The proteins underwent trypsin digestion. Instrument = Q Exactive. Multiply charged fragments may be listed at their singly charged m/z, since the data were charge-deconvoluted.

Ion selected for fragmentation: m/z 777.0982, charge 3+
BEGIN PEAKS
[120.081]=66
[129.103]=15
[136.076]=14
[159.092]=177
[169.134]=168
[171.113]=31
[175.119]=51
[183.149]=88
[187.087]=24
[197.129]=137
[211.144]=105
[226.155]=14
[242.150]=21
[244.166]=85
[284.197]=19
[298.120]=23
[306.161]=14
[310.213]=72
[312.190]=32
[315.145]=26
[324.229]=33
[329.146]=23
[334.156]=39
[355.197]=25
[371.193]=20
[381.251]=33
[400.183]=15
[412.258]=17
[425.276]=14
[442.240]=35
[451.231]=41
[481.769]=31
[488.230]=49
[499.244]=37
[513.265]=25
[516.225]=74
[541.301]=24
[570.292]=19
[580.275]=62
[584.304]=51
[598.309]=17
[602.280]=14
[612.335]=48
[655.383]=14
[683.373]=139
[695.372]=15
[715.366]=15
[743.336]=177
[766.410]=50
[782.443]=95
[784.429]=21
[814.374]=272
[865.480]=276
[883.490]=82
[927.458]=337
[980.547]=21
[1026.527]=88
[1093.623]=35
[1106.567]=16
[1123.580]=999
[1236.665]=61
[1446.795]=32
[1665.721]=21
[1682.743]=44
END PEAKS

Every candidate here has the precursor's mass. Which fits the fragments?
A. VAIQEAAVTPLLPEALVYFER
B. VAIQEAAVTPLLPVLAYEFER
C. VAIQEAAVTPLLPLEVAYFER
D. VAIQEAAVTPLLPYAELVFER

B, i.e. VAIQEAAVTPLLPVLAYEFER.

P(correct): 99%
Assignments: F immonium = 120.081 | Y immonium = 136.076 | int(PV-CO) = 169.134 | b(2) = 171.113 | y(1) = 175.119 | int(PL-CO) = 183.149 | int(PV) = 197.129 | int(PL) = 211.144 | int(IQ) = 242.150 | b(3) = 284.197 | int(LPV) = 310.213 | int(TPL) = 312.190 | int(PLL) = 324.229 | int(QEA) = 329.146 | int(IQE) = 371.193 | int(PVLA) = 381.251 | int(QEAA) = 400.183 | b(4) = 412.258 | int(TPLL) = 425.276 | y(3) = 451.231 | b(5) = 541.301 | y(4) = 580.275 | b(6) = 612.335 | a(7) = 655.383 | b(7) = 683.373 | y(5) = 743.336 | b(8) = 782.443 | y(6) = 814.374 | b(9)-H2O = 865.480 | b(9) = 883.490 | y(7) = 927.458 | b(10) = 980.547 | y(8) = 1026.527 | b(11) = 1093.623 | y(9) = 1123.580 | y(10) = 1236.665 | y(12) = 1446.795